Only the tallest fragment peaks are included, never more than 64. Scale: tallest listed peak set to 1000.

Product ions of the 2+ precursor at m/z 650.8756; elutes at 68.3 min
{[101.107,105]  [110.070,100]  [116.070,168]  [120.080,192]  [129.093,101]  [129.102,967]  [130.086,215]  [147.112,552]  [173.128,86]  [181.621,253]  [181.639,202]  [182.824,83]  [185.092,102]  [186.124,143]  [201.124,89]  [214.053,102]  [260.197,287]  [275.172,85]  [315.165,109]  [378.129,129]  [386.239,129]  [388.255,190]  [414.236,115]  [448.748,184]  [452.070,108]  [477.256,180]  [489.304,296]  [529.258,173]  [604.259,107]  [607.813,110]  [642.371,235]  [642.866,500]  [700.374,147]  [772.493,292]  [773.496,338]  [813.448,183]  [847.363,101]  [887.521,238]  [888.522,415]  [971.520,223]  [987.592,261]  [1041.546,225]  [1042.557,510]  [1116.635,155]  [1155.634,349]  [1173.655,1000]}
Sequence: KGEVDGLLTGALK [almost certain]
Mods: none | Precursor error: -2.4 ppm | Cleavages seen: 8 of 12 | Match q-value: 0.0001 | Order taken from the database: K1-G2, G6-L8, G10-A11
Ion assignments:
a1: 101.11
y1-18: 129.10
y1-17: 130.09
y1: 147.11
b2: 186.12
y2: 260.20
b3: 315.17
a4: 386.24
y4: 388.26
b4: 414.24
b10-17^2: 477.26
y5: 489.30
b5: 529.26
prec-17^2: 642.37
y8: 772.49
y9: 887.52
b11: 1041.55
y12-17: 1155.63

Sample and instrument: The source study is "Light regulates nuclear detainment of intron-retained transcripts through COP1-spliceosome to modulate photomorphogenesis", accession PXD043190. Taxonomy: Arabidopsis thaliana. For digestion, trypsin was used. Mass spectrometer: Orbitrap Fusion. Fragmentation method: HCD.